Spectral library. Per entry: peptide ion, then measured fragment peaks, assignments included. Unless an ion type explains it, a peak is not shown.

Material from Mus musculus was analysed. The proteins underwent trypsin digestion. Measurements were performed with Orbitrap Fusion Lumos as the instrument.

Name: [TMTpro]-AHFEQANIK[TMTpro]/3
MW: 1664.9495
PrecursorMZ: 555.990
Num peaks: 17
110.071 58 imm H
120.081 69 imm F
257.159 63 b2++
305.214 39 cleaved tag
330.693 29 b3++
348.256 14 a1
376.251 80 b1
451.320 88 y1
485.314 23 a2
513.310 100 b2
564.404 23 y2
632.383 8 a3
660.378 13 b3
678.446 10 y3
749.483 11 y4
789.421 58 b4
917.479 35 b5
ID confidence: 0.99

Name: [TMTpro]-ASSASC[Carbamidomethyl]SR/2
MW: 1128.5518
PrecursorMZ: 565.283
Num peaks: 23
158.092 3 y1-NH3
175.119 9 y1
245.124 3 y2-NH3
262.151 3 y2
305.214 2 cleaved tag
348.256 2 a1
376.251 5 b1
405.155 3 y3-NH3
463.283 2 b2
492.187 2 y4-NH3
509.214 2 y4
532.305 2 b3-H2O
550.316 4 b3
556.278 4 prec-H2O++
580.251 2 y5
621.353 6 b4
667.283 3 y6
690.374 3 b5-H2O
708.385 6 b5
754.315 6 y7
840.420 2 a6
868.415 2 b6
1129.559 100 prec
ID confidence: 0.99

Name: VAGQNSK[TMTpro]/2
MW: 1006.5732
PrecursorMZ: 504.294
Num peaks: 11
143.118 30 a2
171.112 45 b2
257.124 13 int(AGQ)
305.214 33 cleaved tag
381.725 16 y4-H2O++
451.320 86 y1
538.352 95 y2
634.383 9 y3-H2O
635.368 33 y3-NH3
652.394 100 y3
837.474 11 y5
ID confidence: 0.95

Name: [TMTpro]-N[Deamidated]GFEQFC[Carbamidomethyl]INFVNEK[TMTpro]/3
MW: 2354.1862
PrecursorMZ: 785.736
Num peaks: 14
120.081 60 imm F
305.214 37 cleaved tag
420.241 27 b1
451.319 100 y1
477.262 20 b2
562.352 13 y2-H2O
580.362 12 y2
596.335 9 a3
624.331 39 b3
694.404 32 y3
753.373 38 b4
793.473 15 y4
881.431 62 b5
1028.499 29 b6
ID confidence: 0.99

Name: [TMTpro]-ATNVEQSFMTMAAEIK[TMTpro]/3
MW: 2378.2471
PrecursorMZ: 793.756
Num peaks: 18
120.080 36 imm F
215.084 10 int(MT-H2O)
229.118 10 int(VE)
233.095 12 int(MT)
305.214 17 cleaved tag
376.251 14 b1
451.319 97 y1
564.403 41 y2
591.341 51 b3
690.409 85 b4
693.445 27 y3
764.483 33 y4
819.452 96 b5
835.519 17 y5
947.510 32 b6
1016.531 100 b7-H2O
1034.542 60 b7
1163.600 30 b8-H2O
ID confidence: 0.99